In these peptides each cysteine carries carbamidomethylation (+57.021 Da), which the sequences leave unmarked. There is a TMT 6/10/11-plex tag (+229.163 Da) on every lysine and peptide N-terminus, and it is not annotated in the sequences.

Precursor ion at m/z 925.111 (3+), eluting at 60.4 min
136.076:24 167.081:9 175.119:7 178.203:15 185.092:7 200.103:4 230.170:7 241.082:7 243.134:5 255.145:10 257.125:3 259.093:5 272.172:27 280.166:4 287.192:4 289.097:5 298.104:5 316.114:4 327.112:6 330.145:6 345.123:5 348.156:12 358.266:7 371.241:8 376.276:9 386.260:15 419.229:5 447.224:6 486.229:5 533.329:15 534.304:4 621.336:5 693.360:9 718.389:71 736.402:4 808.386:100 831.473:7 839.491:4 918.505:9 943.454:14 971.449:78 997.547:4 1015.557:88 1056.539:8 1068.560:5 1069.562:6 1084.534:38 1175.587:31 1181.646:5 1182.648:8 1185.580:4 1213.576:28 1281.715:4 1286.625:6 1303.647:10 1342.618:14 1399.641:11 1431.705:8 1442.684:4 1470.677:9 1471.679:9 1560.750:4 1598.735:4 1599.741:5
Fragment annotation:
ion	m/z
b5	808.386
y9	1015.557
b6	971.449
y6	718.389
b7	1084.534
y10	1175.587
b8	1213.576
y2	272.172
imm Y	136.076
b2	386.260
b3	533.329
b9	1342.618
a6	943.454
internal PSY	348.156
b10	1399.641
y11	1303.647
y2-NH3	255.145
b4	693.360
internal PS-H2O	167.081
b11 isotope	1471.679
y8	918.505
b11	1470.677
a7	1056.539
y3	371.241
y13	1431.705
internal EE-H2O	241.082
y1	175.119
y7	831.473
a2	358.266
internal PS	185.092
whole tag	230.170
internal PSY-H2O	330.145
y11-NH3	1286.625
internal PSYV	447.224
internal CPS-H2O	327.112
internal LE	243.134
internal CPS	345.123
b12 isotope	1599.741
internal EEG-H2O	298.104
y5	621.336
internal EE	259.093
internal QC	289.097
b12	1598.735
a11	1442.684
internal AQ	200.103
b1	287.192
y4	534.304
a8	1185.580
internal EEG	316.114
y14	1560.750
y9-H2O	997.547
internal GAQ	257.125
Interpretation: GVFCDYLEEGAQCPSLPSYVPR
ID confidence: almost certain
Modified residues: only the fixed ones | Calculated mass: 2772.3090 Da | Explained intensity: 92% | Cleavages seen: 21 of 21 | Protein: UDP-glucuronosyltransferase 1A9 (Ugt1a9, Q62452) | Protein positions: 169-190 | Species: Mus musculus | Stretches of unproven order: none

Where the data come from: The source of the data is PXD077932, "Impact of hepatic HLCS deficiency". The specimen is from Mus musculus. Experimental condition: run type: fraction series; material: liver; genotype: Hlcs floxed; time: 24 h fasted; tmt mix: eGFP-injected control and iCre-injected Hlcs liver knockout; fraction: 2. Proteolytic enzyme: trypsin. The fragmentation method was HCD, and the measurements were made on Orbitrap Fusion Lumos.